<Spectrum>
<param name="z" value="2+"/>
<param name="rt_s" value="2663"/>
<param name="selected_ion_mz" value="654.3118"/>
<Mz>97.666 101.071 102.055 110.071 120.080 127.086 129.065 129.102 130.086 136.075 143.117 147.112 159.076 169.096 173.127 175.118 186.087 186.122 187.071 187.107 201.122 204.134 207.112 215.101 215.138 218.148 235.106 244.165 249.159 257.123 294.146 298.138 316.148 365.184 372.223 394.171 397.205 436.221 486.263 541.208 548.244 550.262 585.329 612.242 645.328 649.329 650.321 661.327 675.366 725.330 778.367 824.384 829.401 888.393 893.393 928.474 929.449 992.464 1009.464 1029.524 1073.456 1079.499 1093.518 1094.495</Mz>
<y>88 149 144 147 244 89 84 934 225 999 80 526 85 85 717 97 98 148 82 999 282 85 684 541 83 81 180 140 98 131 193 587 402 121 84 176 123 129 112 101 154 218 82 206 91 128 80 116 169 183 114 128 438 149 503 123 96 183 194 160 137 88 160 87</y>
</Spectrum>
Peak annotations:
y1: 147.112
y2: 294.146
y3: 365.184
y4: 436.221
y5: 550.262
y6: 649.329
y7: 778.367
y8: 893.393
y9: 992.464
y10: 1093.518
b2: 215.101
b3: 316.148
y1-H2O: 129.102
y1-NH3: 130.086
y4-CH4SO: 372.223
y5-CH4SO: 486.263
y6-CH4SO: 585.329
y8-CH4SO: 829.401
b3-H2O: 298.138
b4-H2O: 397.205
a2: 187.107
int NAA: 257.123
immonium E: 102.055
Assignment: N[+0.9840]VTVDEVNAAM[+15.9949]K
Posterior probability: 98%
Molecular formula: C53H90N14O22S | Monoisotopic mass: 1306.6075 Da | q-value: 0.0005 | Observed mass: 1306.609 Da

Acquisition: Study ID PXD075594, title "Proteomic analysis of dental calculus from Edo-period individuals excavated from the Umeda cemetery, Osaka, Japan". Sample conditions: organism: Homo sapiens; material: dental calculus (archaeological). enzyme=trypsin. Instrument: Q Exactive Plus, HCD.